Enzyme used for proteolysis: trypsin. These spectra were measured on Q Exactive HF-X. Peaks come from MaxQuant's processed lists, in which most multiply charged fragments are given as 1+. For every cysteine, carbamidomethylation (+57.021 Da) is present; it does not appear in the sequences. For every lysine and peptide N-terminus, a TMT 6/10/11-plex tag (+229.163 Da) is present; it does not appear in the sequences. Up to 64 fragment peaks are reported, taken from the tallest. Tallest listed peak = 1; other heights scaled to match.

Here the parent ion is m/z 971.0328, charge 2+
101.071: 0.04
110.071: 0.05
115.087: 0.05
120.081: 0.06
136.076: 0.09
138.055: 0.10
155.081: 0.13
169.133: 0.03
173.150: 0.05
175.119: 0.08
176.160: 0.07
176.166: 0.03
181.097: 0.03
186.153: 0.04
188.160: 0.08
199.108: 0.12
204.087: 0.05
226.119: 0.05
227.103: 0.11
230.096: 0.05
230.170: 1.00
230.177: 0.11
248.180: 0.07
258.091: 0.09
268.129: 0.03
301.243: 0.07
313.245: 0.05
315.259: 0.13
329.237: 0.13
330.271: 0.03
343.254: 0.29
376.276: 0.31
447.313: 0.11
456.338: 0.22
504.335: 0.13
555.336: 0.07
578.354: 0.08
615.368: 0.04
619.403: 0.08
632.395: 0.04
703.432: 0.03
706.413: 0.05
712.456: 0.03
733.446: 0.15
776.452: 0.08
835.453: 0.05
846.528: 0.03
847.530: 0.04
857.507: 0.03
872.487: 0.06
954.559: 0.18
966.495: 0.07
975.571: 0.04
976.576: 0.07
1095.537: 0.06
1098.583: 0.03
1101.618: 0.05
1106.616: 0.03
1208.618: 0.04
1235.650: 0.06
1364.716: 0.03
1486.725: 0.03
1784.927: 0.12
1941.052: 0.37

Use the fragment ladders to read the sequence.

Charge 2+ and m/z 971.0328 put the neutral mass of the precursor at 1940.051 Da.

y ladder, read from the C-terminal end, beginning with water plus a proton (19.018):
y1 376.276: +357.258 = K(+229.16)
y2 447.313: +71.037 = A
y3 578.354: +131.041 = M
y4 706.413: +128.059 = Q
y5 835.453: +129.040 = E
y6 966.495: +131.042 = M
y7 1095.537: +129.042 = E
y8 1208.618: +113.081 = L/I
From the final y ion to the full peptide (MH+): 732.44 = an unresolved gap

We read the b series from the N-terminus, starting from a proton (1.007):
b1 343.254: +342.247 = L/I with the terminal +229.16
b2 456.338: +113.084 = L/I
b3 619.403: +163.065 = Y
b4 733.446: +114.043 = N
b5 846.528: +113.082 = L/I
b6 975.571: +129.043 = E
b7 1106.616: +131.045 = M
b8 1235.650: +129.034 = E

The peptide that matches is LLYNLEMEQMAK, with a calculated mass of 1940.052 Da. These steps cannot tell L from I.

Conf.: 0.99
Fragment matches: [(376.276, "y1"), (447.313, "y2"), (578.354, "y3"), (706.413, "y4"), (835.453, "y5"), (966.495, "y6"), (1095.537, "y7"), (1208.618, "y8"), (343.254, "b1"), (456.338, "b2"), (619.403, "b3"), (733.446, "b4"), (846.528, "b5"), (975.571, "b6"), (1106.616, "b7"), (1235.650, "b8"), (315.259, "a1"), (1941.052, "p"), (101.071, "imm(Q)"), (136.076, "imm(Y)"), (230.170, "whole tag")]